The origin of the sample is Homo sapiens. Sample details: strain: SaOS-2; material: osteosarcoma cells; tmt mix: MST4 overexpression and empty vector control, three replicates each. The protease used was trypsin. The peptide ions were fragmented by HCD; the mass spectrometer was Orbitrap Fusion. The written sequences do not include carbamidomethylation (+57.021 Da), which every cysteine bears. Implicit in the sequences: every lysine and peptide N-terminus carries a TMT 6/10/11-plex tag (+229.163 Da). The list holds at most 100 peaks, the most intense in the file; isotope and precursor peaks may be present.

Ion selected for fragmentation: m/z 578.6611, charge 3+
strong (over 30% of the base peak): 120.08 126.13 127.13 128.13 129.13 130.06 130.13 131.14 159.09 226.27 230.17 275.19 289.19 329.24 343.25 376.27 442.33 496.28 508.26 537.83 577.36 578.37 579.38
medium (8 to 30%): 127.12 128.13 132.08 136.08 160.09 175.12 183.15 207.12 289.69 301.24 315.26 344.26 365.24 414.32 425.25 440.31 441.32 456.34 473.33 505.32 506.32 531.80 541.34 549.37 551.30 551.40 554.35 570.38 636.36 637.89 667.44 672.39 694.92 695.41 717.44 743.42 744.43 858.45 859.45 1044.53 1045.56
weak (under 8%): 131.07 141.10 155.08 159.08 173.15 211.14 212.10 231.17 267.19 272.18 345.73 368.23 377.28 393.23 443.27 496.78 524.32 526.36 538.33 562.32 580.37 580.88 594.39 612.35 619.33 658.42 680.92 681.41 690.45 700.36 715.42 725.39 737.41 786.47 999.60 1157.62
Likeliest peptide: LPHLWDAMVGPLR
Est. probability: 99%
Modifications: only the fixed ones
Molecular formula: C78[13C]4H129N20[15N]O18S
Monoisotopic mass: 1732.9650 Da
Precursor error: -2.0 ppm
Explained intensity: 48%
Bond coverage: 9 of 12
Source protein: TATA-binding protein-associated factor 172 (BTAF1, O14981)
Protein positions: 1046-1058
Species: Homo sapiens
Matched peaks: 230.17 -> whole tag, 343.25 -> b(1), 159.09 -> Imm-W, 126.13 -> tag reporter, 130.13 -> tag reporter, 131.14 -> tag reporter, 129.13 -> tag reporter, 289.19 -> b(3)(2+), 128.13 -> tag reporter, 127.13 -> tag reporter, 496.28 -> b(6)(2+), 743.42 -> y(7), 440.31 -> b(2), 858.45 -> y(8), 128.13 -> tag reporter, 127.12 -> tag reporter, 1044.53 -> y(9), 175.12 -> y(1), 315.26 -> a(1), 541.34 -> y(5), 672.39 -> y(6), 425.25 -> y(4)-NH3, 859.45 -> y(8) isotope, 531.80 -> b(7)(2+), 549.37 -> a(3), 289.69 -> b(3)(2+) isotope, 344.26 -> b(1) isotope, 744.43 -> y(7) isotope, 160.09 -> Imm-W isotope, 690.45 -> b(4), 1157.62 -> y(10), 368.23 -> y(3)-NH3, 345.73 -> b(4)(2+), 231.17 -> whole tag isotope, 524.32 -> y(5)-NH3